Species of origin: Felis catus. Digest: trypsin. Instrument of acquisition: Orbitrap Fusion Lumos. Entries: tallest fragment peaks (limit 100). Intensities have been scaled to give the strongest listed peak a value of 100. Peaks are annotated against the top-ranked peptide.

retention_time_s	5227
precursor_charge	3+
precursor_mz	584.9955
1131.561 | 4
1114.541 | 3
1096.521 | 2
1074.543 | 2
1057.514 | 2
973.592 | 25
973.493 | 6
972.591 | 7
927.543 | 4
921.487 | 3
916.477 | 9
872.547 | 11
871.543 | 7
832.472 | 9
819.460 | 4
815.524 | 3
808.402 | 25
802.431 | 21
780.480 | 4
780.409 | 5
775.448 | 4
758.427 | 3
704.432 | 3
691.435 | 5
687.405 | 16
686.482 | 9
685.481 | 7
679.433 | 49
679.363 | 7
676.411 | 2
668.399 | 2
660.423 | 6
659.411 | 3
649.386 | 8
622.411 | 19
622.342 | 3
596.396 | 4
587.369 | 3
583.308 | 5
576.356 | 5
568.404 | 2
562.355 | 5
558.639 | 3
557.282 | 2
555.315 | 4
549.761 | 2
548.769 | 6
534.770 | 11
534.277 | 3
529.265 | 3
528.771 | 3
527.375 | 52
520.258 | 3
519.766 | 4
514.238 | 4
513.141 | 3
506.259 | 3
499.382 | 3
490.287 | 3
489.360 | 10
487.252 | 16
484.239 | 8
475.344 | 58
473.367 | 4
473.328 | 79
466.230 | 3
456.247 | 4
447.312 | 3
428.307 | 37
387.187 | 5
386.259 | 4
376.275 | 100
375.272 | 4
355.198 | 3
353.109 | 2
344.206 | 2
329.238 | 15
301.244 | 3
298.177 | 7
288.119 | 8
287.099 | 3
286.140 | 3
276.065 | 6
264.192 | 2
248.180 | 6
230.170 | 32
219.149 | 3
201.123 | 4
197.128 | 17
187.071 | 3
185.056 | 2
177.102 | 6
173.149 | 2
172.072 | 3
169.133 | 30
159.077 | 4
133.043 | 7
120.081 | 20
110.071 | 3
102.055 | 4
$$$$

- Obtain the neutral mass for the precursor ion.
  From (m/z − 1.00728) × 3 we get 1751.965 Da.

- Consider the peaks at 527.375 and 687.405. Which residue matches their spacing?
  Gap 160.030: cysteine (C) with carbamidomethylation, residue mass 160.031.

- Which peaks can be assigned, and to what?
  {"120.081": "F immonium", "133.043": "C(cam) immonium", "159.077": "int. GT", "172.072": "int. NG", "230.170": "cleaved tag", "276.065": "int. C(cam)D", "287.099": "int. DNG", "301.244": "a1", "329.238": "b1", "376.275": "y1", "428.307": "b2", "475.344": "y2", "499.382": "a3", "527.375": "b3", "622.411": "y3", "659.411": "a4", "679.433": "y4", "687.405": "b4", "780.480": "y5", "802.431": "b5", "916.477": "b6", "973.493": "b7", "1057.514": "b8-NH3", "1074.543": "b8", "1114.541": "b9-NH3", "1131.561": "b9"}

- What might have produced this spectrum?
  * (tmt)-VVVC(cam)DNGTGFVK(tmt), near certain, 99%